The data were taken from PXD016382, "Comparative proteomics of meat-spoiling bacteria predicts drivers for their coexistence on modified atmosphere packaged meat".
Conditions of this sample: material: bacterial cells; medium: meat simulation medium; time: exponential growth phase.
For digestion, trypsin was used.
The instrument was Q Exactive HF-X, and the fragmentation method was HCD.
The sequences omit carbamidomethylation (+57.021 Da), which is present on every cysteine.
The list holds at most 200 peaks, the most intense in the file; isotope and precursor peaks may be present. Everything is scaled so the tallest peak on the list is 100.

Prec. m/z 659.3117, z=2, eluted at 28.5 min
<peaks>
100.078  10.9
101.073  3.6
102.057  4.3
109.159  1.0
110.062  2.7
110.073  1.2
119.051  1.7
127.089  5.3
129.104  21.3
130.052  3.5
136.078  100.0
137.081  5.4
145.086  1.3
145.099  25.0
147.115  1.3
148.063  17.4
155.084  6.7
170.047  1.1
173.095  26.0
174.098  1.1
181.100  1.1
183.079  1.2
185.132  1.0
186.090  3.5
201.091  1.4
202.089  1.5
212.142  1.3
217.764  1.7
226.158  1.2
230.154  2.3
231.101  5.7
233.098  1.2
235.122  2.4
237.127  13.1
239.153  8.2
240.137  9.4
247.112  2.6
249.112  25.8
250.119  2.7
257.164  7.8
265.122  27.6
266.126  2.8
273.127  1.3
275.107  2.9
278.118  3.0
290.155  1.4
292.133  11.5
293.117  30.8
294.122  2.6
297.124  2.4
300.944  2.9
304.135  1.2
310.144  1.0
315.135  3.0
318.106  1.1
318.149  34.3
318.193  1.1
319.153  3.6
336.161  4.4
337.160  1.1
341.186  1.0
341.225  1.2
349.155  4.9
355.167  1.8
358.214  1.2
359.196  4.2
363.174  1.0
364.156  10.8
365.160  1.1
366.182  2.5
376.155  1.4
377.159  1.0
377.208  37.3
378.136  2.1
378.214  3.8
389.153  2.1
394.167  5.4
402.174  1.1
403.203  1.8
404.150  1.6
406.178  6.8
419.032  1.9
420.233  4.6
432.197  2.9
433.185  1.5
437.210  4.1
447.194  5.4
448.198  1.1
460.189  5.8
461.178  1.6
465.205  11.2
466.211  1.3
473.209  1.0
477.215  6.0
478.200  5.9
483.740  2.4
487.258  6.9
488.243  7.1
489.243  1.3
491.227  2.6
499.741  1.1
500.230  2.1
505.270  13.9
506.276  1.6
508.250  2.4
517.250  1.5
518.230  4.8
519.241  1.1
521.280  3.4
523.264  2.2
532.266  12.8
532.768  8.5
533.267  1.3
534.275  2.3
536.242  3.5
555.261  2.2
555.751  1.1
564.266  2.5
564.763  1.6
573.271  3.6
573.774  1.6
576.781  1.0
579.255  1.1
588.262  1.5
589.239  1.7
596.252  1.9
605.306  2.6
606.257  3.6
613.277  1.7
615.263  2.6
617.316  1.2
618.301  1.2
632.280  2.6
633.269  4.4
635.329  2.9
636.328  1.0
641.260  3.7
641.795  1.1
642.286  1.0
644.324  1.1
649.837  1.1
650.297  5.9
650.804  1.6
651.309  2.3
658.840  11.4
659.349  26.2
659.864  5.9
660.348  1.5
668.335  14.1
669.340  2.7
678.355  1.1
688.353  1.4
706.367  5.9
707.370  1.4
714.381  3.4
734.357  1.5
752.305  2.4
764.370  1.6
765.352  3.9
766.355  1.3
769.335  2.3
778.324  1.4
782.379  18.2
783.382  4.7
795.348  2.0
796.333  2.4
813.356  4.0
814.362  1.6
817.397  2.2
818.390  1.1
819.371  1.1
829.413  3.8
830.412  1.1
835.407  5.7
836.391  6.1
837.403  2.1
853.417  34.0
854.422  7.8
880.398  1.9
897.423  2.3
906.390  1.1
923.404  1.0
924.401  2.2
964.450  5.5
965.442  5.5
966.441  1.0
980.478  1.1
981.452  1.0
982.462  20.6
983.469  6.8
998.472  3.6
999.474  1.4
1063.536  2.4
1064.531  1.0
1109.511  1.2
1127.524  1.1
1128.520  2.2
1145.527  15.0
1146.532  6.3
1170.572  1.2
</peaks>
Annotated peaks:
m/z 136.078: Imm-Y
m/z 377.208: y(3)
m/z 318.149: b(3)-H2O
m/z 853.417: y(7)
m/z 293.117: YE internal
m/z 265.122: TY internal
m/z 173.095: b(2)
m/z 249.112: y(2)
m/z 145.099: a(2)
m/z 982.462: y(8)
m/z 782.379: y(6)
m/z 148.063: y(1)
m/z 1145.527: y(9)
m/z 668.335: y(5)
m/z 505.270: y(4)
m/z 237.127: TY-CO internal
m/z 292.133: YQ internal
m/z 465.205: b(4)
m/z 364.156: YEA internal
m/z 854.422: y(7) isotope
m/z 257.164: QK internal
m/z 488.243: y(4)-NH3
m/z 487.258: y(4)-H2O
m/z 983.469: y(8) isotope
m/z 406.178: NYQ internal
m/z 155.084: b(2)-H2O
m/z 1146.532: y(9) isotope
m/z 836.391: y(7)-NH3
m/z 477.215: ANYQ internal
m/z 478.200: YEAN internal
m/z 835.407: y(7)-H2O
m/z 231.101: y(2)-H2O
m/z 964.450: y(8)-H2O
m/z 137.081: Imm-Y isotope
m/z 394.167: TYE internal
m/z 447.194: b(4)-H2O
m/z 349.155: ANY internal
m/z 518.230: b(5)-H2O
m/z 783.382: y(6) isotope
m/z 420.233: YQK internal
m/z 336.161: b(3)
m/z 102.057: Imm-E
m/z 359.196: y(3)-H2O
m/z 437.210: a(4)
m/z 813.356: b(7)
m/z 765.352: y(6)-NH3
m/z 378.214: y(3) isotope
m/z 101.073: Imm-Q
m/z 319.153: b(3)-H2O isotope
m/z 573.271: y(9)++
m/z 130.052: y(1)-H2O
m/z 186.090: AN internal
m/z 536.242: b(5)
m/z 521.280: YQKT internal
m/z 278.118: NY internal
m/z 315.135: EAN internal
m/z 275.107: YE-H2O internal
m/z 266.126: TY internal isotope
m/z 669.340: y(5) isotope
m/z 294.122: YE internal isotope
m/z 632.280: b(6)-H2O
m/z 247.112: TY-H2O internal
m/z 564.266: y(9)-H2O++
m/z 796.333: b(7)-NH3
m/z 297.124: EAN-H2O internal
m/z 508.250: a(5)
m/z 230.154: KT internal
m/z 534.275: NYQK internal
m/z 651.309: y(5)-NH3
m/z 795.348: b(7)-H2O
m/z 764.370: y(6)-H2O
m/z 506.276: y(4) isotope
m/z 814.362: b(7) isotope
m/z 573.774: y(9)++ isotope
m/z 564.763: y(9)-H2O++ isotope
m/z 376.155: TYE-H2O internal
m/z 201.091: EA internal
m/z 489.243: y(4)-NH3 isotope
m/z 212.142: KT-H2O internal
m/z 466.211: b(4) isotope
m/z 766.355: y(6)-NH3 isotope
m/z 358.214: QKT internal
m/z 183.079: EA-H2O internal
m/z 174.098: b(2) isotope
m/z 1127.524: y(9)-H2O
m/z 448.198: b(4)-H2O isotope
m/z 365.160: YEA internal isotope
m/z 923.404: b(8)-H2O
m/z 576.781: b(10)-H2O++
Proposed sequence: ATYEANYQKTE - 99%
Formula: C57H84N14O22
Calculated mass: 1316.5885 Da
Mass error: +15.5 ppm
Explained intensity: 70%
Cleavages seen: 9 of 10
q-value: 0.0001
Order not shown by the fragments: A1-T2